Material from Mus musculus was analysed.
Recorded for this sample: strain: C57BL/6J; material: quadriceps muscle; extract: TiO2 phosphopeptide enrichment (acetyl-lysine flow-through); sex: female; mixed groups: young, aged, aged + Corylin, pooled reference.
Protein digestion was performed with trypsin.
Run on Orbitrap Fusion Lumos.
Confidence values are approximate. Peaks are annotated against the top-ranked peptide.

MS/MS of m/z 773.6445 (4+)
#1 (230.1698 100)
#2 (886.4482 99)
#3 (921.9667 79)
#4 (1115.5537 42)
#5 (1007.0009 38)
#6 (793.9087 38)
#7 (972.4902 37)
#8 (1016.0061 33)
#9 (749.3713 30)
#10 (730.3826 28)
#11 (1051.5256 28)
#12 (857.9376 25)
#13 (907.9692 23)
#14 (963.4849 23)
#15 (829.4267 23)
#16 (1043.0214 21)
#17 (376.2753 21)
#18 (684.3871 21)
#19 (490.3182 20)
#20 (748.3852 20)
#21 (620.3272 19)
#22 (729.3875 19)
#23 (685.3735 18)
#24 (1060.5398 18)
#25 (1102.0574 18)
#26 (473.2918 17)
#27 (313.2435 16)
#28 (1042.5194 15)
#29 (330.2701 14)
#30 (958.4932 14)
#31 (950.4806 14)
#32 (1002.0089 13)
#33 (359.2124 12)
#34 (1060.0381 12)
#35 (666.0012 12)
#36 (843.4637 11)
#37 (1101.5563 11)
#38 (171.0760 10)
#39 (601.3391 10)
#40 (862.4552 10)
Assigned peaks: y1 +K[TMT6plex] (376.2753), y2 +N[Ammonia-loss] (473.2918), y3 +M[Oxidation] (620.3272), y4 +E (749.3713), y5 +I (862.4552), b1 +[TMT6plex]-E (359.2124), b3 +LE (601.3391), b4 +E (730.3826), b5 +I (843.4637), b10 2+ (729.3875), b11 2+ +E (793.9087), b12 2+ +A (829.4267), b13 2+ +G (857.9376), b14 2+ +G (886.4482), b15 2+ +A (921.9667), b16 2+ +T (972.4902), b17 2+ +S (1016.0061), b18 2+ +A (1051.5256), b19 2+ +Q (1115.5537), y4-CH4SO (685.3735), b16-H2O 2+ (963.4849), b17-H2O 2+ (1007.0009), b18-H2O 2+ (1042.5194), b18-NH3 2+ (1043.0214), cleaved tag (230.1698)
Proposed peptide: [TMT6plex]-ELEEISERLEEAGGATSAQIEM[Oxidation]N[Ammonia-loss]K[TMT6plex]
Match probability: 75%
Next best: none